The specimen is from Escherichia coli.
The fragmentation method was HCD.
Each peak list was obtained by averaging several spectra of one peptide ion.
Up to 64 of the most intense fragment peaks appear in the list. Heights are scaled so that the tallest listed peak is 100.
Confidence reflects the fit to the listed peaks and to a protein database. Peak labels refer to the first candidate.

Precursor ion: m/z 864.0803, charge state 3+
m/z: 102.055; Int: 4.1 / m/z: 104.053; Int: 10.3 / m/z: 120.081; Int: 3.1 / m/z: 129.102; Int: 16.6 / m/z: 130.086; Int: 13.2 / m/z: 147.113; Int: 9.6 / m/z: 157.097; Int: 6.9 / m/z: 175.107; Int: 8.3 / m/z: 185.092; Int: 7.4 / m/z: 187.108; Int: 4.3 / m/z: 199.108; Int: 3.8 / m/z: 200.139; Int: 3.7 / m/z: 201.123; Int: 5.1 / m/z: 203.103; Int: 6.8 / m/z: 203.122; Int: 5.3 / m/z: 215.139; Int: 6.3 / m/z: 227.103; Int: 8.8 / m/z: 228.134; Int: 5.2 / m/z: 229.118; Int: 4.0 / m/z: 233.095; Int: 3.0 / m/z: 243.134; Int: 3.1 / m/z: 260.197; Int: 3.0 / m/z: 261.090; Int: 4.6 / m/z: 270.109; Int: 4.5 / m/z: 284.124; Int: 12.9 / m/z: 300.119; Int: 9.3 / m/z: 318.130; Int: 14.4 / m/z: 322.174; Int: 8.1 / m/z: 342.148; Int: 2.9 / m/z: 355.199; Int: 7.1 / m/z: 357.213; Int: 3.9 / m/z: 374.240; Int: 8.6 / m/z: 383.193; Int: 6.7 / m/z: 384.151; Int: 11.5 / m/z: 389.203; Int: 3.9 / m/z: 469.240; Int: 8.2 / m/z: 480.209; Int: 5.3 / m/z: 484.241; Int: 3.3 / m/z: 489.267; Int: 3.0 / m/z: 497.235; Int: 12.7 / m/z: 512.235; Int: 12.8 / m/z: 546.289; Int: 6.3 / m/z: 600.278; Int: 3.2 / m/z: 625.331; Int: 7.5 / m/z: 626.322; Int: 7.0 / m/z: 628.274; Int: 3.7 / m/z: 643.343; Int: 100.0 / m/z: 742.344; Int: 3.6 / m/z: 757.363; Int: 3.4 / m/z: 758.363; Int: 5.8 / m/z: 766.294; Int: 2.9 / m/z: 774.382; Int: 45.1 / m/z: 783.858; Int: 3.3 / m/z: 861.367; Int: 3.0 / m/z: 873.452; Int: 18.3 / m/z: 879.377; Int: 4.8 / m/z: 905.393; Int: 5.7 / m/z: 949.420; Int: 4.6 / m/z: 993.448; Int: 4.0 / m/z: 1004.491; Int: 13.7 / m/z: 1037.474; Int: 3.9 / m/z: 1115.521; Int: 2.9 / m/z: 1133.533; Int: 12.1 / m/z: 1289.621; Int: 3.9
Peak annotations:
- y1 +K, 147.11
- y2 +I, 260.20
- y3 +N, 374.24
- y4 +D, 489.27
- y5 +G, 546.29
- y6 +P, 643.34
- y6 2+, 322.17
- y7 +M, 774.38
- y8 +V, 873.45
- y9 +M, 1004.49
- y10 +E, 1133.53
- y12 +GV, 1289.62
- y14 2+ +PE, 758.36
- b2 +TT, 203.10
- b3 +D, 318.13
- y1-H2O, 129.10
- y1-NH3, 130.09
- y3-NH3, 357.21
- y6-H2O, 625.33
- y10-H2O, 1115.52
- b2-H2O, 185.09
- b3-H2O, 300.12
- a2, 175.11
- internal GV, 157.10
- internal PE-CO, 199.11
- internal NI-CO, 200.14
- internal VT, 201.12
- internal TI, 215.14
- internal PE, 227.10
- internal NI, 228.13
- internal VE, 229.12
- internal EM-CO, 233.10
- internal EM, 261.09
- internal PGD, 270.11
- internal PEG, 284.12
- internal PEGV, 383.19
- internal PGDN, 384.15
- internal PGDNI, 497.24
- internal PEGVE, 512.24
- imm E, 102.06
- imm M, 104.05
Top hit: TTDVTGTIE[Carboxy]LPEGVEMVMPGDNIK, strong; alternatively TTDVTGTIELPE[Carboxy]GVEMVMPGDNIK, very weak
Positional isomers that this scan does not fully resolve.
Modified residues: carboxylation on E9
Chemical formula: C109H180N26O42S2
Calculated monoisotopic mass: 2589.2190 Da
Cleavages seen: 14 of 23
Order not shown by the fragments: V4-L10, P11-E12, G13-V14